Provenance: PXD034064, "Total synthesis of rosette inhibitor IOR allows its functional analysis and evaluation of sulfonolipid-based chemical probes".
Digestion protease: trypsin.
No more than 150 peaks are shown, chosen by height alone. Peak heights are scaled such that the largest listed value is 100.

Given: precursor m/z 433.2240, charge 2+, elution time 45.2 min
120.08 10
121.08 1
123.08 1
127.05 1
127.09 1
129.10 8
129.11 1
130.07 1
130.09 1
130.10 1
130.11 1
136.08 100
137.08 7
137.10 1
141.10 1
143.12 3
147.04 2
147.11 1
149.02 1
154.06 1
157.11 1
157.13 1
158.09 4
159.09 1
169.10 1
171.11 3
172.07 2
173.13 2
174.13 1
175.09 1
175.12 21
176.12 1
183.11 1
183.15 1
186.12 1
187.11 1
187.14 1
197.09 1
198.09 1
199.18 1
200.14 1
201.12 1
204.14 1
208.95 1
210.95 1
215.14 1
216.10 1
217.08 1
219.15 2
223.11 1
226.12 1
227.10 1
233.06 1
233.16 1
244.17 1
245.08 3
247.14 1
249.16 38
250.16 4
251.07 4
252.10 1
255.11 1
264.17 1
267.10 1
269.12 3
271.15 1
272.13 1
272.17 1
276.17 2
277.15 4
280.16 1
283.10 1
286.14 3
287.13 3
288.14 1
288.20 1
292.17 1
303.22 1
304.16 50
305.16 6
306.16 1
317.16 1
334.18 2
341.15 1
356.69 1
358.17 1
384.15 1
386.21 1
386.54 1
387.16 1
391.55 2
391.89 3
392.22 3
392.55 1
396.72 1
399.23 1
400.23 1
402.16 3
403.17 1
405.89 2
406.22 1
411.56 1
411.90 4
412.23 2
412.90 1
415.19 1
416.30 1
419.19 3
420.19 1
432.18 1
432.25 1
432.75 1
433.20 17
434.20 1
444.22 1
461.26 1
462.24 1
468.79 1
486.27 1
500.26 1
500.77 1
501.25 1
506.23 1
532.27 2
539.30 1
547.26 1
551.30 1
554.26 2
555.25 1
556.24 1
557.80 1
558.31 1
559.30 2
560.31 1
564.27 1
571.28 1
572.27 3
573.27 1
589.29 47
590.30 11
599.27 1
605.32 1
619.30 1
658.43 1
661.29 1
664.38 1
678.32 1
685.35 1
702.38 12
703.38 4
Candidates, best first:
1. YLGLDER - confident, 99%
Theoretical neutral mass: 864.4341 Da
Explained intensity: 71%
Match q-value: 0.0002
From protein: Geranylgeranyl transferase type-2 subunit alpha (PTSG_04923, F2U906)
Residues: 136-142
Residues whose order the peaks leave open: none
Identified fragments: {"175.12": "y1", "304.16": "y2", "419.19": "y3", "532.27": "y4", "589.29": "y5", "702.38": "y6", "277.15": "b2", "334.18": "b3", "157.11": "y1-18", "158.09": "y1-17", "287.13": "y2-17", "402.16": "y3-17", "571.28": "y5-18", "572.27": "y5-17", "286.14": "y5-18^2+", "685.35": "y6-17", "249.16": "a2", "143.12": "internal LG-28", "171.11": "internal LG", "217.08": "internal DE-28", "245.08": "internal DE", "129.11": "imm R", "136.08": "imm Y", "137.08": "imm Y isotope", "176.12": "y1 isotope", "250.16": "a2 isotope", "288.14": "y2-17 isotope", "305.16": "y2 isotope", "403.17": "y3-17 isotope", "420.19": "y3 isotope", "573.27": "y5-17 isotope", "590.30": "y5 isotope", "703.38": "y6 isotope"}